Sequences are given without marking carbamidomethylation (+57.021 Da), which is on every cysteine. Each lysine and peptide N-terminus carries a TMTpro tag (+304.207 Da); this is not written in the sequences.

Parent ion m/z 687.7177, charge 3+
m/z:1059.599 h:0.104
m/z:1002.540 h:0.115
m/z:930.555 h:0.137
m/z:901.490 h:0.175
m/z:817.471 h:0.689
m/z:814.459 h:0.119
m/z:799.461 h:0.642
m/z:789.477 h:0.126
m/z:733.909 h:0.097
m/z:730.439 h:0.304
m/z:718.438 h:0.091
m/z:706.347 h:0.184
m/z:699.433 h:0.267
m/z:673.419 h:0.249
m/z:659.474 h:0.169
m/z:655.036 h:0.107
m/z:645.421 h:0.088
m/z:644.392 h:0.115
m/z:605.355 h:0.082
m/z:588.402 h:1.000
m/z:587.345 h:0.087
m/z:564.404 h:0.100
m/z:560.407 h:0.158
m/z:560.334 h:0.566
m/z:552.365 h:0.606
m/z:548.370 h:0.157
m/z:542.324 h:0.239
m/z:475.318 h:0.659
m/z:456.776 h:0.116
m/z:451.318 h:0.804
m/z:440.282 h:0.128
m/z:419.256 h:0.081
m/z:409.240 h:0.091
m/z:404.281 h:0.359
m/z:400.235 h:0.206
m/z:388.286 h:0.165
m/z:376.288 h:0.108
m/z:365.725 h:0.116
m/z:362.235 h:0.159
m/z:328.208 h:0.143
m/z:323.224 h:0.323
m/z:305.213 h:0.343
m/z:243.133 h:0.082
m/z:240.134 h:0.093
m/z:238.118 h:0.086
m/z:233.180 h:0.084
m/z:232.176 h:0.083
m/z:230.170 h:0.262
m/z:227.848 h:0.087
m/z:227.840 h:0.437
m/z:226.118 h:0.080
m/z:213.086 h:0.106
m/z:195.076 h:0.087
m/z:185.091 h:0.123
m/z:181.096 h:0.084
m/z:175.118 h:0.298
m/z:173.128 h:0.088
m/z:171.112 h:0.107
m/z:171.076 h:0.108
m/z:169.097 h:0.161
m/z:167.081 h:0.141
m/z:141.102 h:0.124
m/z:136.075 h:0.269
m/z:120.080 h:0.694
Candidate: GPTLGSIETSDFTK
Probability correct: 0.99
Precursor error: +1.3 ppm
Backbone bonds with an ion: 12 of 13
Source protein: Ubiquitin-conjugating enzyme E2 J2 (UBE2J2, Q8N2K1)
Observed mass: 2060.131 Da
Stretches of unproven order: P2-T3
Assigned peaks: 451.318 is y1+, 552.365 is y2+, 699.433 is y3+, 814.459 is y4+, 901.490 is y5+, 1002.540 is y6+, 362.235 is b1+, 560.334 is b3+, 673.419 is b4+, 730.439 is b5+, 817.471 is b6+, 930.555 is b7+, 1059.599 is b8+, 542.324 is b3-H2O+, 799.461 is b6-H2O+, 645.421 is a4+, 789.477 is a6+, 171.112 is internal-LG, 243.133 is internal-IE, 120.080 is F immonium, 305.213 is cleaved tag

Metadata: This sample is of Homo sapiens origin. Conditions of this sample: method: TMTpro 18-plex, Orbitrap HCD MS2. Protease used: trypsin. Tandem mass spectra were obtained by HCD.